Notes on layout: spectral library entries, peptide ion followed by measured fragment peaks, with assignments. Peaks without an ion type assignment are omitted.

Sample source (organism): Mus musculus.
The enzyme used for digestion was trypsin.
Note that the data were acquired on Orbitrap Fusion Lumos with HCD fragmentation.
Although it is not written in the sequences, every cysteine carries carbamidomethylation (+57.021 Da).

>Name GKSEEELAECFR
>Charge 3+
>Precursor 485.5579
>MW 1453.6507
682.296 | 100 y5+
611.260 | 84 y4+
482.215 | 49 y3+
660.279 | 46 b6+
773.363 | 21 b7+
795.379 | 13 y6+
322.187 | 13 y2+
642.269 | 13 b6-H2O+
175.118 | 12 y1+
593.247 | 11 y4-H2O+
531.240 | 9 b5+
475.166 | 8 int. SEEE
173.091 | 6 int. AE-CO
513.230 | 6 b5-H2O+
186.123 | 6 b2+
755.352 | 6 b7-H2O+
844.401 | 6 b8+
664.287 | 6 y5-H2O+
201.086 | 6 int. AE
346.124 | 5 int. SEE
217.080 | 5 int. SE
465.190 | 4 y3-NH3+
259.091 | 4 int. EE
305.160 | 4 y2-NH3+
402.197 | 4 b4+
341.652 | 3 y5++
745.372 | 3 a7+
Confidence: near certain

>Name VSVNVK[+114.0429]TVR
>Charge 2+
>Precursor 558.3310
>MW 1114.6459
830.483 | 100 y6+
617.375 | 67 y4+
716.441 | 38 y5+
929.547 | 38 y7+
187.107 | 34 b2+
1016.578 | 28 y8+
159.113 | 27 a2+
375.234 | 25 y3+
268.165 | 23 b3-H2O+
465.279 | 23 y7++
508.796 | 19 y8++
214.118 | 17 int. VN
175.118 | 16 y1+
813.462 | 15 y6-NH3+
415.746 | 14 y6++
400.218 | 11 b4+
301.151 | 10 int. SVN
274.188 | 9 y2+
313.185 | 7 int. VNV
456.767 | 7 y7-NH3++
186.123 | 7 int. VN-CO
169.097 | 7 b2-H2O+
358.724 | 7 y5++
500.280 | 6 y8-NH3++
Confidence: near certain

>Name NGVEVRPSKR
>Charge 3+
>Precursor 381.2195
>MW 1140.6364
436.258 | 100 y7++
371.738 | 45 y6++
514.304 | 38 y9++
427.252 | 33 y7-H2O++
175.118 | 22 y1+
487.297 | 17 y4+
485.793 | 12 y8++
322.203 | 9 y5++
172.071 | 8 b2+
144.076 | 5 a2+
470.274 | 4 y4-NH3+
271.139 | 4 b3+
Confidence: near certain

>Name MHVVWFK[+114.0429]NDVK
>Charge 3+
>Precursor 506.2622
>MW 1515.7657
269.106 | 100 b2+
246.181 | 89 y2+
368.175 | 84 b3+
717.388 | 73 y5+
467.243 | 61 b4+
475.252 | 58 y4+
159.092 | 46 immonium W
147.112 | 45 y1+
129.102 | 42 y1-H2O+
653.324 | 40 b5+
864.456 | 34 y6+
800.386 | 27 b6+
130.086 | 24 y1-NH3+
625.326 | 20 a5+
Confidence: near certain